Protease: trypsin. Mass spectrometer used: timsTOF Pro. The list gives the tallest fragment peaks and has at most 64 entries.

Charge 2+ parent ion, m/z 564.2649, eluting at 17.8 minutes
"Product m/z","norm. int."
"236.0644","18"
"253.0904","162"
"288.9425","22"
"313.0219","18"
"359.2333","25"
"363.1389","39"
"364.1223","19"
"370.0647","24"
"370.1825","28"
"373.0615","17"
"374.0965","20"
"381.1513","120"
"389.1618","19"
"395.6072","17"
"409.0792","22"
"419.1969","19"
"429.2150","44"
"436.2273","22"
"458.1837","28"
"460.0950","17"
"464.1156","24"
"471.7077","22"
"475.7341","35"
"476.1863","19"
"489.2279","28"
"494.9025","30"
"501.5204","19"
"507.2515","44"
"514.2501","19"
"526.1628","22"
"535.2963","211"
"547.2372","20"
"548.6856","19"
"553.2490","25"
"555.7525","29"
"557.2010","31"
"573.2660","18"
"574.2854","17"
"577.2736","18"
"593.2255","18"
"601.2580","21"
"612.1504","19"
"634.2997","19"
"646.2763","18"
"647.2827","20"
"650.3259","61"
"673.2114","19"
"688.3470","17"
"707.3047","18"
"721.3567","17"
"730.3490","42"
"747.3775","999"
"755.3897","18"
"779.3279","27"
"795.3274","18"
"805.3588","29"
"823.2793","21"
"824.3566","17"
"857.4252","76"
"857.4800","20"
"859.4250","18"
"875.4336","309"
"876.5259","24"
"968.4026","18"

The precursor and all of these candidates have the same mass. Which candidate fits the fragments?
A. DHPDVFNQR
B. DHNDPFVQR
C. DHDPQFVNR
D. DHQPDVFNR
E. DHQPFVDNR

Option D. b and y ions matched in the spectrum: 2 for A, 2 for B, 4 for C, 8 for D and 5 for E.

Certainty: near certain
Assigned peaks: 436.2273 y3, 535.2963 y4, 650.3259 y5, 747.3775 y6, 875.4336 y7, 253.0904 b2, 381.1513 b3, 593.2255 b5, 419.1969 y3-NH3, 730.3490 y6-NH3, 857.4252 y7-H2O, 429.2150 y7-H2O++, 363.1389 b3-H2O, 364.1223 b3-NH3, 555.7525 parent-NH3++, 573.2660 int(PDVFN)